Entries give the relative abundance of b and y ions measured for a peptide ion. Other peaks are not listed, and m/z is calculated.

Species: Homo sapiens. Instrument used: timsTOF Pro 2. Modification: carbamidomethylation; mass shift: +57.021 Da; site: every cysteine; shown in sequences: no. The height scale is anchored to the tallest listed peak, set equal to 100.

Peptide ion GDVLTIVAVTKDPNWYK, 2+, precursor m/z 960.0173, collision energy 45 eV
* 272.1241 | 67 <b(3)>
* 486.2558 | 55 <b(5)>
* 496.2554 | 39 <y(3)>
* 599.3399 | 41 <b(6)>
* 698.4083 | 54 <b(7)>
* 707.3511 | 100 <y(5)>
* 769.4454 | 25 <b(8)>
* 822.3781 | 46 <y(6)>
* 868.5139 | 35 <b(9)>
* 950.4730 | 42 <y(7)>
* 1051.5208 | 13 <y(8)>
* 1097.6565 | 32 <b(11)>
* 1150.5891 | 42 <y(9)>
* 1212.6835 | 21 <b(12)>
* 1221.6262 | 11 <y(10)>
* 1320.6947 | 58 <y(11)>
* 1433.7787 | 11 <y(12)>
* 1609.8584 | 31 <b(15)>

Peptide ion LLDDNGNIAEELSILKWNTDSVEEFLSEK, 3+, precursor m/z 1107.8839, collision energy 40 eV
* 342.2024 | 53 <b(3)>
* 457.2293 | 78 <b(4)>
* 571.2722 | 58 <b(5)>
* 623.3399 | 63 <y(5)>
* 628.2937 | 69 <b(6)>
* 742.3366 | 77 <b(7)>
* 752.3825 | 50 <y(6)>
* 855.4207 | 56 <b(8)>
* 856.4123 | 88 <y(14)++>
* 869.9647 | 100 <b(16)++>
* 881.4251 | 23 <y(7)>
* 912.9543 | 44 <y(15)++>
* 926.4578 | 39 <b(9)>
* 969.4964 | 82 <y(16)++>
* 1013.0124 | 92 <y(17)++>
* 1020.0258 | 75 <b(18)++>
* 1055.5004 | 45 <b(10)>
* 1067.5255 | 56 <y(9)>
* 1070.5497 | 95 <b(19)++>
* 1134.0757 | 72 <y(19)++>
* 1198.5970 | 70 <y(20)++>
* 1234.1156 | 82 <y(21)++>
* 1283.6001 | 55 <y(11)>
* 1297.6271 | 69 <b(12)>
* 1347.6791 | 73 <y(23)++>
* 1376.1898 | 75 <y(24)++>
* 1397.6431 | 50 <y(12)>
* 1433.2113 | 64 <y(25)++>
* 1490.7247 | 66 <y(26)++>
* 1548.2382 | 44 <y(27)++>
* 1583.7224 | 40 <y(13)>

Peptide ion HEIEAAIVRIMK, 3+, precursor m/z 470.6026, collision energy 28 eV
* 255.1214 | 12 <b(4)++>
* 267.1088 | 43 <b(2)>
* 380.1928 | 95 <b(3)>
* 380.2491 | 60 <y(6)++>
* 415.7677 | 69 <y(7)++>
* 451.2862 | 45 <y(8)++>
* 509.2354 | 57 <b(4)>
* 510.2853 | 52 <b(9)++>
* 515.8075 | 47 <y(9)++>
* 547.3384 | 72 <y(4)>
* 566.8273 | 60 <b(10)++>
* 572.3495 | 77 <y(10)++>
* 580.2725 | 100 <b(5)>
* 632.3475 | 63 <b(11)++>
* 636.8708 | 48 <y(11)++>
* 646.4069 | 55 <y(5)>
* 651.3097 | 47 <b(6)>
* 759.4910 | 50 <y(6)>
* 764.3937 | 40 <b(7)>
* 830.5281 | 42 <y(7)>
* 901.5652 | 58 <y(8)>
* 1030.6078 | 74 <y(9)>
* 1132.6473 | 29 <b(10)>
* 1143.6918 | 34 <y(10)>

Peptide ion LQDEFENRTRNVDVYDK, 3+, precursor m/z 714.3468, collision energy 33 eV
* 262.1397 | 69 <y(2)>
* 357.1768 | 40 <b(3)>
* 425.2031 | 58 <y(3)>
* 524.2715 | 12 <y(4)>
* 633.2878 | 13 <b(5)>
* 690.3549 | 62 <y(11)++>
* 738.3668 | 24 <y(6)>
* 751.8710 | 64 <b(12)++>
* 762.3304 | 26 <b(6)>
* 809.3844 | 47 <b(13)++>
* 828.4105 | 61 <y(13)++>
* 892.9318 | 74 <y(14)++>
* 940.4503 | 37 <b(15)++>
* 950.4452 | 68 <y(15)++>
* 997.9637 | 100 <b(16)++>
* 1008.5109 | 35 <y(8)>
* 1014.4745 | 58 <y(16)++>

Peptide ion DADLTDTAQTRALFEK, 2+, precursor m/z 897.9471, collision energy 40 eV
* 302.0983 | 60 <b(3)>
* 415.1823 | 73 <b(4)>
* 516.2300 | 100 <b(5)>
* 536.3079 | 83 <y(4)>
* 631.2570 | 57 <b(6)>
* 763.4461 | 71 <y(6)>
* 803.3417 | 88 <b(8)>
* 992.5524 | 70 <y(8)>
* 1063.5895 | 78 <y(9)>
* 1164.6372 | 30 <y(10)>
* 1279.6641 | 67 <y(11)>
* 1372.6703 | 73 <b(13)>
* 1648.7812 | 16 <b(15)>

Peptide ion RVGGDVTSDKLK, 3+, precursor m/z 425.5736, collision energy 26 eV
* 313.1983 | 8 <b(3)>
* 343.1850 | 38 <b(7)++>
* 346.2029 | 31 <y(6)++>
* 370.2197 | 28 <b(4)>
* 388.2918 | 40 <y(3)>
* 485.2467 | 100 <b(5)>
* 503.3188 | 31 <y(4)>
* 584.3151 | 44 <b(6)>
* 590.3508 | 21 <y(5)>
* 691.3985 | 43 <y(6)>
* 772.3948 | 22 <b(8)>
* 887.4218 | 3 <b(9)>

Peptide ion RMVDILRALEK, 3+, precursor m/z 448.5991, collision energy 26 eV
* 387.2173 | 76 <b(3)>
* 421.7766 | 73 <y(7)++>
* 442.7604 | 32 <b(7)++>
* 460.2766 | 47 <y(4)>
* 478.2789 | 30 <b(8)++>
* 502.2442 | 52 <b(4)>
* 528.8242 | 47 <y(9)++>
* 534.8210 | 49 <b(9)++>
* 599.3423 | 100 <b(10)++>
* 615.3283 | 46 <b(5)>
* 616.3777 | 45 <y(5)>
* 728.4124 | 52 <b(6)>
* 957.5728 | 28 <y(8)>

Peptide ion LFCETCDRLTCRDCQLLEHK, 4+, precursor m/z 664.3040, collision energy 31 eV
* 261.1598 | 100 <b(2)>
* 284.1717 | 21 <y(2)>
* 413.2143 | 70 <y(3)>
* 421.1904 | 49 <b(3)>
* 526.2984 | 96 <y(4)>
* 639.3824 | 26 <y(5)>
* 767.4410 | 60 <y(6)>
* 864.9352 | 72 <y(13)++>
* 922.4487 | 93 <y(14)++>
* 927.4717 | 25 <y(7)>
* 1008.4131 | 43 <b(15)++>
* 1064.9552 | 99 <b(16)++>